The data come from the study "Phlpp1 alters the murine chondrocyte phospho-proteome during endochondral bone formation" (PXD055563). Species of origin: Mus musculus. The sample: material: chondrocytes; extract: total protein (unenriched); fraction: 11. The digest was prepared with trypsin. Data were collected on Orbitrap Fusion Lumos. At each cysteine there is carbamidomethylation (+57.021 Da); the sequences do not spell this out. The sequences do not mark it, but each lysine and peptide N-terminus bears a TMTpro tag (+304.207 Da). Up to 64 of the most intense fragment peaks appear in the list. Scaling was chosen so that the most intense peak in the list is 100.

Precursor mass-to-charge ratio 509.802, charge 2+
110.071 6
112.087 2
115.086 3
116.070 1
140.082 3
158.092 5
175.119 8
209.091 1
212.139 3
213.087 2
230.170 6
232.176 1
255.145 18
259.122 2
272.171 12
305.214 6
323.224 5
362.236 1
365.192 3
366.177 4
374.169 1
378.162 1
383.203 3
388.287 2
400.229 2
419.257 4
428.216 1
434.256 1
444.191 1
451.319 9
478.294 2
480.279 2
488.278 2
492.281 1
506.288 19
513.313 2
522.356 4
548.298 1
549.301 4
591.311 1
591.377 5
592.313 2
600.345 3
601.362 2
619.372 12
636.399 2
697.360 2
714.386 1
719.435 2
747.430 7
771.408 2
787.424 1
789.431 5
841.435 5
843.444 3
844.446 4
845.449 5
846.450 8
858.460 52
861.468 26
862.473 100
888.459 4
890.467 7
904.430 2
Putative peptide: NSLAGPR (prob. 75%)
Neutral mass: 1017.589 Da
Annotated peaks: 175.119 -> y1; 272.171 -> y2; 400.229 -> y4; 513.313 -> y5; 600.345 -> y6; 419.257 -> b1; 506.288 -> b2; 619.372 -> b3; 747.430 -> b5; 158.092 -> y1-NH3; 255.145 -> y2-NH3; 383.203 -> y4-NH3; 488.278 -> b2-H2O; 601.362 -> b3-H2O; 478.294 -> a2; 591.377 -> a3; 719.435 -> a5; 112.087 -> immonium R-NH3; 305.214 -> cleaved tag